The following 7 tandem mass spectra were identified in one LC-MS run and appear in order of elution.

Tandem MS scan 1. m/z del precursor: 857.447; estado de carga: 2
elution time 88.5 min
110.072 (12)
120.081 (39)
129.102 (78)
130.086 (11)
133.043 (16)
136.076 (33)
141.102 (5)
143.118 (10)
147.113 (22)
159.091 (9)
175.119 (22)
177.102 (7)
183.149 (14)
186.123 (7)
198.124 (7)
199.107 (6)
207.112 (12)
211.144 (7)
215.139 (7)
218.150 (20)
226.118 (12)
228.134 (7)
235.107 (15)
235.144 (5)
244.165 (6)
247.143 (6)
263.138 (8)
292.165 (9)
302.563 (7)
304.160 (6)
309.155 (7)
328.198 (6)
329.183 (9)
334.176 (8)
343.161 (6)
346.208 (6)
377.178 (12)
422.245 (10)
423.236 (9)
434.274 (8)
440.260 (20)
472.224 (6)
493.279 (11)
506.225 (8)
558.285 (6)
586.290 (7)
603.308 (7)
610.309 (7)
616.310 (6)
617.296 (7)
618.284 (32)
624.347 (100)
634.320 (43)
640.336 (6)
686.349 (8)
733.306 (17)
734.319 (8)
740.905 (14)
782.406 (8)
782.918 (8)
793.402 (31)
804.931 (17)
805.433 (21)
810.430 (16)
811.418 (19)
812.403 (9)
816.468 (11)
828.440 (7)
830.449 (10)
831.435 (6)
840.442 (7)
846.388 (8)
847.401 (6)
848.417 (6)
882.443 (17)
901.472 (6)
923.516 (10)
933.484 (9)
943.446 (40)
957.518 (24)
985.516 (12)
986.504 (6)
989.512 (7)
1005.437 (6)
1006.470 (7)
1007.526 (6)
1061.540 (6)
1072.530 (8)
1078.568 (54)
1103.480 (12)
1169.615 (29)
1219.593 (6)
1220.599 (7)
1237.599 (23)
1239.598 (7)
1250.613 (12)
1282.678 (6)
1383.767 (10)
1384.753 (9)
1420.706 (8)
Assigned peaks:
147.113	y1
218.150	y2
346.208	y3
493.279	y4
640.336	y5
811.418	y7
882.443	y8
1078.568	y10
1250.613	y12
1420.706	y14
292.165	b2
634.320	b6
830.449	b8
901.472	b9
1072.530	b11
1219.593	b12
610.309	b12++
129.102	y1-H2O
130.086	y1-NH3
328.198	y3-H2O
329.183	y3-NH3
1061.540	y10-NH3
616.310	b6-H2O
617.296	b6-NH3
228.134	int GLG
334.176	int YGL
343.161	int GLGD
120.081	imm(F)
136.076	imm(Y)
1220.599	b12 iso1
Best candidate: KYGLGDPVAGNFFQAK with an M+2 precursor (0.99)
Mods: none
Elemental formula: C80H118N20O22
Matched intensity: 36%
Protein: Phosphatidylethanolamine-binding protein (GEV33_014089, A0A8J6L7F3)
Neutral mass: 1712.879 Da (M+2 peak)
Order taken from the database: K1-Y2, G3-L4, G5-D6, P7-V8, G10-N11

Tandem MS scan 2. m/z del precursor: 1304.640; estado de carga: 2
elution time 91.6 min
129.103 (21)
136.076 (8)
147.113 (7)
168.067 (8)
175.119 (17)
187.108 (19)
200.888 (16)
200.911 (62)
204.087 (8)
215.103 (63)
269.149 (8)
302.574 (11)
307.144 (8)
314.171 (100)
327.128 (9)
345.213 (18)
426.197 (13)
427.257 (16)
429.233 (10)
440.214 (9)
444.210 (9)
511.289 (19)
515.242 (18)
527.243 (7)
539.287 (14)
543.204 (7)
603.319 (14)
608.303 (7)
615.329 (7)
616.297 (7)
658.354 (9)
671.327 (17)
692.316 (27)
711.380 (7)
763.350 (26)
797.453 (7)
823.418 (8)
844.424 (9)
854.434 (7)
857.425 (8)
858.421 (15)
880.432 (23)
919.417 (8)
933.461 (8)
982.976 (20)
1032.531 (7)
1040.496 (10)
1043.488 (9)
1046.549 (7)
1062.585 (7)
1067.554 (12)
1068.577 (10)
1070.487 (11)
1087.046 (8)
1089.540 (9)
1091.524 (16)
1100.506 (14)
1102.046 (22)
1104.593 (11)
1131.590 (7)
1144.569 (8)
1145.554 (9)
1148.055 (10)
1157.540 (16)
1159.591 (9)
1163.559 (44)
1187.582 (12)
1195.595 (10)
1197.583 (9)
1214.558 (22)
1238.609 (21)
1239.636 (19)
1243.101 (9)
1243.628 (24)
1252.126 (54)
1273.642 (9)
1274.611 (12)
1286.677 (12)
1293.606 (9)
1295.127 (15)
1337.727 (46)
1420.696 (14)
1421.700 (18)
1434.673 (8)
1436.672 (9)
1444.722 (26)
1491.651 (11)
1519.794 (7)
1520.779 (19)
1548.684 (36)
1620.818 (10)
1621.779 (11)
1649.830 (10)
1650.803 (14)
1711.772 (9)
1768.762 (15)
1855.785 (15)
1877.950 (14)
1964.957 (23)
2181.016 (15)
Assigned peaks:
692.316	y6
763.350	y7
1163.559	y11
1420.696	y13
1519.794	y14
1620.818	y15
1877.950	y18
1964.957	y19
982.976	y19++
1040.496	y20++
2181.016	y21
215.103	b2
314.171	b3
427.257	b4
858.421	b9
1187.582	b12
1444.722	b14
1087.046	b21++
1144.569	b22++
1145.554	y11-H2O
1274.611	y12-H2O
1070.487	b11-H2O
187.108	a2
1159.591	a12
1295.127	p-H2O++
429.233	int VITD
444.210	int AKED
1421.700	y13 iso1
Best candidate: DVVITDSGAETVKEPFGVAKEDATE with an M+1 precursor (0.99)
Mods: none
Elemental formula: C112H179N27O44
Matched intensity: 36%
Protein: Peptidyl-prolyl cis-trans isomerase (GEV33_011088, A0A8J6HC67)
Neutral mass: 2607.265 Da (M+1 peak)
Order taken from the database: D1-V2, G8-A9, K13-E14, P15-V18, K20-E21, A23-E25

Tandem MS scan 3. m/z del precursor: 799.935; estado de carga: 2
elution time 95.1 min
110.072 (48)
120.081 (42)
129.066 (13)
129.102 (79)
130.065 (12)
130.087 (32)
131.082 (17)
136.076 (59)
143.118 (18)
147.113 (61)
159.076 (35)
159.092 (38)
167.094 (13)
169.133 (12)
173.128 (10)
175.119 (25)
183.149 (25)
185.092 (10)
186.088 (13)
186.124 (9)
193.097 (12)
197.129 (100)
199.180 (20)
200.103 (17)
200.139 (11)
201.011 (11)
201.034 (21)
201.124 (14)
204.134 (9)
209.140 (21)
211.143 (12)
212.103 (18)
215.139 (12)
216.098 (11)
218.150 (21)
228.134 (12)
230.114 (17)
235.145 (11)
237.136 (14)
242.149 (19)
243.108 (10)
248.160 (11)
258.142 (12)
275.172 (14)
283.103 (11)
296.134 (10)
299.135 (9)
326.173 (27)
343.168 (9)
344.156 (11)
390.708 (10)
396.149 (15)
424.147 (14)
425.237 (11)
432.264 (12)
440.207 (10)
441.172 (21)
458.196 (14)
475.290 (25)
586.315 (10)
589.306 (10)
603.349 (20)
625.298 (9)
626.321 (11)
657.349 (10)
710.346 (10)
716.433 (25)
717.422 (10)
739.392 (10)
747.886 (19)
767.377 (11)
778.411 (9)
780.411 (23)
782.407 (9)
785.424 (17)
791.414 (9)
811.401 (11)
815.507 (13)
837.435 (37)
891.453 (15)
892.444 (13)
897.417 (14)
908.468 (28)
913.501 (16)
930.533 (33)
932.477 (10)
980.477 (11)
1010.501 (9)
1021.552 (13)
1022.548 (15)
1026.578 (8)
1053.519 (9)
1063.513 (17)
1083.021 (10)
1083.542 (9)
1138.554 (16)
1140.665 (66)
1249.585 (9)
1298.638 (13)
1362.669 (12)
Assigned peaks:
147.113	y1
275.172	y2
475.290	y4
603.349	y5
716.433	y6
815.507	y7
930.533	y8
1140.665	y10
159.076	b2
230.114	b3
344.156	b4
458.196	b5
129.102	y1-H2O
130.087	y1-NH3
258.142	y2-NH3
586.315	y5-NH3
913.501	y8-NH3
1026.578	y9-NH3
212.103	b3-H2O
441.172	b5-NH3
131.082	a2
326.173	int PID
425.237	int PIDV
Best candidate: SAANNPIDVIQSIQK with an M+1 precursor (0.99)
Mods: none
Elemental formula: C68H116N20O24
Matched intensity: 32%
Protein: BAG domain-containing protein (GEV33_005433, A0A8J6LCN5)
Neutral mass: 1597.855 Da (M+1 peak)
Order taken from the database: S1-A2, P6-I7, S12-I13

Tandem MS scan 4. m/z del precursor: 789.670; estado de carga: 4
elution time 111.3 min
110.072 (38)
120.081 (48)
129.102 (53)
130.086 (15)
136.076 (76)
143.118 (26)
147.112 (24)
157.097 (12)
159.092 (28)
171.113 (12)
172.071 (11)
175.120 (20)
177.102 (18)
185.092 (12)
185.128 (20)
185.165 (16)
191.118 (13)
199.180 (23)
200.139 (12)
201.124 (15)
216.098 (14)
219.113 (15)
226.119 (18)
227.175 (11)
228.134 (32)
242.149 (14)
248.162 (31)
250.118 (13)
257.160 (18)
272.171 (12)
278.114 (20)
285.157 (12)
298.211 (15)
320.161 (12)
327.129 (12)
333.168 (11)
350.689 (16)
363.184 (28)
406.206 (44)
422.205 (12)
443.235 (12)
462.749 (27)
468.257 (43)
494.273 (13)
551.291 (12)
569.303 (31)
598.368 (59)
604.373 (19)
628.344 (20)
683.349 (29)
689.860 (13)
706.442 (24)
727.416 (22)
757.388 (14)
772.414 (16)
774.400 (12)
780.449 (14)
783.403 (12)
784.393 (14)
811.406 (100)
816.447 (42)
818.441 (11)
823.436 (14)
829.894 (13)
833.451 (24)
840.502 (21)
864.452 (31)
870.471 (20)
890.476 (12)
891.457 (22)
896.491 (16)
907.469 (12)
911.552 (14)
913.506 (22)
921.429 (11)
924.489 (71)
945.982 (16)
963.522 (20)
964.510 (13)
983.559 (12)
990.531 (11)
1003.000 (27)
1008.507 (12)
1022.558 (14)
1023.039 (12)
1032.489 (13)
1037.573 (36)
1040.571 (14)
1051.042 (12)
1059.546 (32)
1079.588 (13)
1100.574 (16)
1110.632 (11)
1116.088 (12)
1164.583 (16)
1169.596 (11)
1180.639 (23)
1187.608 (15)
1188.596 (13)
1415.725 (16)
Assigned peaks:
147.112	y1
248.162	y2
363.184	y3
604.373	y5
816.447	y7
963.522	y8
1100.574	y9
1187.608	y10
1415.725	y12
864.452	y15++
945.982	y16++
1003.000	y17++
1059.546	y18++
1116.088	y19++
468.257	b4
569.303	b5
285.157	b5++
683.349	b6
811.406	b7
406.206	b7++
924.489	b8
462.749	b8++
1037.573	b9
870.471	b15++
129.102	y1-H2O
130.086	y1-NH3
1169.596	y10-H2O
1051.042	y18-NH3++
226.119	b4-NH3++
551.291	b5-H2O
333.168	b6-H2O++
907.469	b8-NH3
896.491	a8
199.180	int LI-CO
200.139	int LN-CO
201.124	int VT
216.098	int TN
227.175	int LI
228.134	int LN
242.149	int QL
250.118	int NY-CO
278.114	int NY
110.072	imm(H)
120.081	imm(F)
136.076	imm(Y)
Best candidate: RDPVTNQLILNYAQIDLSHFPDLKDTK with an M+1 precursor (0.99)
Mods: none
Elemental formula: C141H224N38O44
Matched intensity: 58%
Protein: Moesin/ezrin/radixin homolog 1 (GEV33_008956, A0A8J6LA58)
Neutral mass: 3154.651 Da (M+1 peak)
Order taken from the database: R1-V4, A13-I15, D16-L17, P21-D22, L23-K24

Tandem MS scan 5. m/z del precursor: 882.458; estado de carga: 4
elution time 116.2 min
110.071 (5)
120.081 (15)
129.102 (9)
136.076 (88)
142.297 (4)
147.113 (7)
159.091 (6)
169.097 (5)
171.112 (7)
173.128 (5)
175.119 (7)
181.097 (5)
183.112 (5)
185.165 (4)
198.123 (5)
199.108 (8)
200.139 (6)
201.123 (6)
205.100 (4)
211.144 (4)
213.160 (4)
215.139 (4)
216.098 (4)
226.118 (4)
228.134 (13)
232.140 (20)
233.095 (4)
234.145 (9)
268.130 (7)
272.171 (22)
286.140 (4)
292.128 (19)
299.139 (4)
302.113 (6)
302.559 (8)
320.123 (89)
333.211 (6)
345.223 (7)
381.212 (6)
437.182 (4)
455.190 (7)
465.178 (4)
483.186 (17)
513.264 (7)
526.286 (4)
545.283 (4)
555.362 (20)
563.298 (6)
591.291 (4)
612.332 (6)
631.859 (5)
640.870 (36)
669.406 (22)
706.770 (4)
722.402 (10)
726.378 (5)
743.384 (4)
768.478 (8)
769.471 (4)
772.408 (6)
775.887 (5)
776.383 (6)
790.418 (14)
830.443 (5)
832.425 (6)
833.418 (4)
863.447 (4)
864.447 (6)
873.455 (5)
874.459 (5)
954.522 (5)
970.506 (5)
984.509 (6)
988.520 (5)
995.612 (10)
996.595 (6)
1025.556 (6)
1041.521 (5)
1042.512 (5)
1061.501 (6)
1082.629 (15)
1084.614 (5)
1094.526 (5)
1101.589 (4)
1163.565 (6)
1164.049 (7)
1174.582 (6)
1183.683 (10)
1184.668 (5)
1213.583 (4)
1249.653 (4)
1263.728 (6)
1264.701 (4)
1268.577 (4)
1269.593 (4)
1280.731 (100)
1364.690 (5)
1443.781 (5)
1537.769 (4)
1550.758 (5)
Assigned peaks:
147.113	y1
234.145	y2
333.211	y3
954.522	y8
1025.556	y9
1249.653	y11
1364.690	y12
1550.758	y13
775.887	y13++
832.425	y14++
1041.521	y18++
1163.565	y20++
228.134	b2
790.418	b7
988.520	b9
1101.589	b10
129.102	y1-H2O
215.139	y4-NH3++
873.455	y15-NH3++
772.408	b7-H2O
970.506	b9-H2O
200.139	a2
320.123	int DGF
526.286	int PTLVD
110.071	imm(H)
120.081	imm(F)
136.076	imm(Y)
159.091	imm(W)
776.383	y13++ iso1
Best candidate: INPQHTVPTLVDEDGFVLWDSHAIMTYLVSK with an M+1 precursor (0.90)
Mods: none
Elemental formula: C161H245N39O48S
Matched intensity: 37%
Protein: Glutathione transferase (GEV33_012118, A0A8J6H9E7)
Neutral mass: 3525.803 Da (M+1 peak)
Order taken from the database: I1-N2, P3-V7, P8-T9, D12-E13, D14-V17, S21-H22, I24-L28

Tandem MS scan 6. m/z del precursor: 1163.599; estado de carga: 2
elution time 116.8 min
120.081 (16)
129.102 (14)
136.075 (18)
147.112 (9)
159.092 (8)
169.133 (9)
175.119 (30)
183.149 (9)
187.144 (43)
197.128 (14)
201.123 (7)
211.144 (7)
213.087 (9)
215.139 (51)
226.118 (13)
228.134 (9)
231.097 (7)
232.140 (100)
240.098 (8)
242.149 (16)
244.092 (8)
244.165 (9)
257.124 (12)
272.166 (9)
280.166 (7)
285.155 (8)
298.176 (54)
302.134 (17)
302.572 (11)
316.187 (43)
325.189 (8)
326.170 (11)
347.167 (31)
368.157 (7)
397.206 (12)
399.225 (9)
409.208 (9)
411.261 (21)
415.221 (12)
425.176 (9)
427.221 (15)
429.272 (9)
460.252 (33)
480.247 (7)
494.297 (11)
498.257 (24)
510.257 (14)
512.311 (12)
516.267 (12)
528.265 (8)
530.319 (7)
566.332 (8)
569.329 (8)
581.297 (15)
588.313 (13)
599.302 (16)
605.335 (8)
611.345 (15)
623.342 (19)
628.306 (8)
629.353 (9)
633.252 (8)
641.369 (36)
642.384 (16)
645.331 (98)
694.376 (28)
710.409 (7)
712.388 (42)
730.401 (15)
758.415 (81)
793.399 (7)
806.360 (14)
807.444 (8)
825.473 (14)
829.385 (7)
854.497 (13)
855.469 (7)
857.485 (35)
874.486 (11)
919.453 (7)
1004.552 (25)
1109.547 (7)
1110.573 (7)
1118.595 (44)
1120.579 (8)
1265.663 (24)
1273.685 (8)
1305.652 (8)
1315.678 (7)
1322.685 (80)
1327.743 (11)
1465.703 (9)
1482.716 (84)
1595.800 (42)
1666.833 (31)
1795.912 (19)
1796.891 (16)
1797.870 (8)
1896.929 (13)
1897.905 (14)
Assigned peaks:
175.119	y1
232.140	y2
347.167	y3
460.252	y4
588.313	y5
645.331	y6
758.415	y7
857.485	y8
1004.552	y9
1118.595	y10
1265.663	y11
1322.685	y12
1482.716	y13
1595.800	y14
1666.833	y15
1896.929	y17
215.139	b2
316.187	b3
429.272	b4
530.319	b5
730.401	b7
628.306	y6-NH3
1305.652	y12-NH3
197.128	b2-H2O
298.176	b3-H2O
411.261	b4-H2O
512.311	b5-H2O
712.388	b7-H2O
825.473	b8-H2O
187.144	a2
213.087	int TE-H2O
231.097	int TE
242.149	int QL
302.134	int TEA
415.221	int LTEA
120.081	imm(F)
Best candidate: TITLTEALC(+57.02)GFNFVLGQLDGR with an M+1 precursor (0.99)
Mods: carbamidomethylation on C9
Elemental formula: C103H165N27O32S
Matched intensity: 62%
Protein: Uncharacterized protein (GEV33_014077, A0A8J6H5Y3)
Neutral mass: 2325.183 Da (M+1 peak)
Order taken from the database: T1-I2

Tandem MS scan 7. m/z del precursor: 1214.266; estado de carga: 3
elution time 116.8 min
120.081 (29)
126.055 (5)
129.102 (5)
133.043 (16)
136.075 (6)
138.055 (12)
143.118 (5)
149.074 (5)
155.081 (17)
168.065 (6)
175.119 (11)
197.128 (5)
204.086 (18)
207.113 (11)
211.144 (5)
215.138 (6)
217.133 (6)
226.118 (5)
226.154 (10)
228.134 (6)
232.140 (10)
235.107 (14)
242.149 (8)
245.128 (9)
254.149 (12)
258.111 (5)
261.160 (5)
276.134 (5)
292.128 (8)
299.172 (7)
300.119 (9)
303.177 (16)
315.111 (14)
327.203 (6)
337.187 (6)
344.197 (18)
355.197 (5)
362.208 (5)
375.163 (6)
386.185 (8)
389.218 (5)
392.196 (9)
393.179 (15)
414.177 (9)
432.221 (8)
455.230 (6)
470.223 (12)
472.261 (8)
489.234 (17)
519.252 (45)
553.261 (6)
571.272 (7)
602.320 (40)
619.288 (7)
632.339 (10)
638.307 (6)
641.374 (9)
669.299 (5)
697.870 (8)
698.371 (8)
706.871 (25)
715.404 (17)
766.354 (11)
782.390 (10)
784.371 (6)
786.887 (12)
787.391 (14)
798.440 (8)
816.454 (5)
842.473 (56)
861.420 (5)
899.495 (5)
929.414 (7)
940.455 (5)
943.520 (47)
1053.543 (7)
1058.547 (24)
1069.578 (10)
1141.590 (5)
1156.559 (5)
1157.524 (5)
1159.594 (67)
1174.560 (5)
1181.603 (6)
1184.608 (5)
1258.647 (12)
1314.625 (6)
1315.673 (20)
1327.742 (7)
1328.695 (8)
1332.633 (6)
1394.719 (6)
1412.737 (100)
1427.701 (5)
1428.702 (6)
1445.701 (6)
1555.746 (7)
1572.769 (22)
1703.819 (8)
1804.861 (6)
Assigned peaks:
175.119	y1
232.140	y2
303.177	y3
432.221	y4
519.252	y5
632.339	y6
842.473	y8
943.520	y9
472.261	y9++
1058.547	y10
1159.594	y11
1258.647	y12
1315.673	y13
1412.737	y14
706.871	y14++
1572.769	y15
786.887	y15++
1703.819	y16
1804.861	y17
1427.701	y26++
235.107	b2
292.128	b3
393.179	b4
784.371	b7
1174.560	b10
1332.633	b12
1445.701	b13
1141.590	y11-H2O
1394.719	y14-H2O
697.870	y14-H2O++
375.163	b4-H2O
619.288	b6-H2O
766.354	b7-H2O
929.414	b8-H2O
1156.559	b10-H2O
1157.524	b10-NH3
1314.625	b12-H2O
1428.702	b13-NH3
1555.746	b14-H2O
207.113	a2
155.081	int PG
197.128	int LT-H2O
211.144	int PL
215.138	int LT
217.133	int PF-CO
228.134	int NL
242.149	int IQ
245.128	int PF
254.149	int PGV
258.111	int EAG
261.160	int FL
276.134	int QF
299.172	int GIQ
315.111	int C(+57.02)PG
344.197	int FLT-H2O
355.197	int PGVT
362.208	int FLT
389.218	int IQF
392.196	int PFF
414.177	int C(+57.02)PGV
470.223	int PGVTD
571.272	int PGVTDT
669.299	int PFFYN
782.390	int PFFYNL
120.081	imm(F)
133.043	imm(C(cam))
136.075	imm(Y)
698.371	y14-H2O++ iso1
787.391	y15++ iso1
Best candidate: SFGTPFFYNLTGIQFLTMC(+57.02)PGVTDTPLISEAGR with an M+3 precursor (0.99)
Mods: carbamidomethylation on C19
Elemental formula: C166H249N39O49S2
Matched intensity: 77%
Protein: Uncharacterized protein (GEV33_005671, A0A8J6HE29)
Neutral mass: 3639.776 Da (M+3 peak)
Order taken from the database: S1-F2, P5-F7, Y8-L10, T11-G12, Q14-L16, P26-L27

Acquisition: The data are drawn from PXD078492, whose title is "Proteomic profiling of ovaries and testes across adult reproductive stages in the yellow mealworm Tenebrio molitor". The sample was sourced from Tenebrio molitor. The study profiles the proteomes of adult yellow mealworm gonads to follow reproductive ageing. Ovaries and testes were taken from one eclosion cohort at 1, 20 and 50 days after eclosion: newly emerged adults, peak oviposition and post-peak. Sample details: material: ovary; time: 1 days post-eclosion. Peptides were generated by digestion with trypsin. Fragmentation: HCD; instrument: Q Exactive HF.